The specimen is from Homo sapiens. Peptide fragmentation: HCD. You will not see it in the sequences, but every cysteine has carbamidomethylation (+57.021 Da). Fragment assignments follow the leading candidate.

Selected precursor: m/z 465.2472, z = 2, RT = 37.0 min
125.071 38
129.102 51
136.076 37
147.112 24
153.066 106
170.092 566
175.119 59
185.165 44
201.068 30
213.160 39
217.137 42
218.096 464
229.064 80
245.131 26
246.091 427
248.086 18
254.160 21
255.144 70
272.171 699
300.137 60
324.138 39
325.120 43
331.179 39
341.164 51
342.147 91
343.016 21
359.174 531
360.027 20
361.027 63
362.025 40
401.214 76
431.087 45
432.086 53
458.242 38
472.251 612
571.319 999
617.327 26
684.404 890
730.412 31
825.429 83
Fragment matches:
  175.119 y1 +R
  272.171 y2 +P
  401.214 y3 +E
  472.251 y4 +A
  571.319 y5 +V
  684.404 y6 +L
  246.091 b2 +NM
  359.174 b3 +L
  458.242 b4 +V
  254.160 y2-H2O
  255.144 y2-NH3
  229.064 b2-NH3
  341.164 b3-H2O
  342.147 b3-NH3
  218.096 a2
  331.179 a3
  185.165 internal-LV-CO
  213.160 internal-LV
  217.137 internal-ML-CO
  245.131 internal-ML
Match: NMLVAEPR
Reliability: 0.99
Runners-up: none
Precursor error: -0.2 ppm
Bond coverage: 6 of 7
From protein: Signal transducer and activator of transcription 1-alpha/beta (STAT1, P42224)
Position in protein: 475-482
Taxon: Homo sapiens
Residues whose order the peaks leave open: N1-M2